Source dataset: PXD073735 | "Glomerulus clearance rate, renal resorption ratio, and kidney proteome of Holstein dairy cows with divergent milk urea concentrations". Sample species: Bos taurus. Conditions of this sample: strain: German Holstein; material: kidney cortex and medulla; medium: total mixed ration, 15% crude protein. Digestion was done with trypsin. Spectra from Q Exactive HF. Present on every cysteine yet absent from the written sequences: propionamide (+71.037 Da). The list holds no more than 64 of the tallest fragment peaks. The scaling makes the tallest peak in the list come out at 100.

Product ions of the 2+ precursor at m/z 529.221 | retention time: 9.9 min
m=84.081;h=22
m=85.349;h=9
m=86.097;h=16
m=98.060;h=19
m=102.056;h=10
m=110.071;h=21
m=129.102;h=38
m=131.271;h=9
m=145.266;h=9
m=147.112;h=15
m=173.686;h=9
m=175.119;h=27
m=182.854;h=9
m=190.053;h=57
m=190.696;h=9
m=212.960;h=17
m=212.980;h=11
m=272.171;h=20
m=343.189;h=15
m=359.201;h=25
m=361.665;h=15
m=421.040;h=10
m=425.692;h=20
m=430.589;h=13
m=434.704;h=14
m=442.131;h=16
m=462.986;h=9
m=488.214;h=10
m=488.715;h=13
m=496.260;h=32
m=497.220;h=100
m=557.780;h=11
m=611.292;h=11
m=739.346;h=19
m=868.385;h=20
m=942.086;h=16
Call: [Acetyl]-M[Oxidation]EQDHSPR
How sure: confident
Could also be: none found
Mods: acetylation on the N-terminus and oxidation on M1
Calculated monoisotopic mass: 1056.4295 Da
Share of listed intensity explained: 56%
Bonds covered: 7 of 7
Observed mass: 1056.427 Da
Stretches of unproven order: none
Ion assignments:
m=84.081;h=22 ?
m=85.349;h=9 ?
m=86.097;h=16 ?
m=98.060;h=19 ?
m=102.056;h=10 imm E
m=110.071;h=21 imm H
m=129.102;h=38 ?
m=131.271;h=9 ?
m=145.266;h=9 ?
m=147.112;h=15 ?
m=173.686;h=9 ?
m=175.119;h=27 y1
m=182.854;h=9 ?
m=190.053;h=57 b1
m=190.696;h=9 ?
m=212.960;h=17 ?
m=212.980;h=11 ?
m=272.171;h=20 y2
m=343.189;h=15 ?
m=359.201;h=25 y3
m=361.665;h=15 y6-17^2
m=421.040;h=10 ?
m=425.692;h=20 y7-18^2
m=430.589;h=13 ?
m=434.704;h=14 y7^2
m=442.131;h=16 ?
m=462.986;h=9 ?
m=488.214;h=10 ?
m=488.715;h=13 ?
m=496.260;h=32 y4
m=497.220;h=100 prec-64^2
m=557.780;h=11 ?
m=611.292;h=11 y5
m=739.346;h=19 y6
m=868.385;h=20 y7
m=942.086;h=16 ?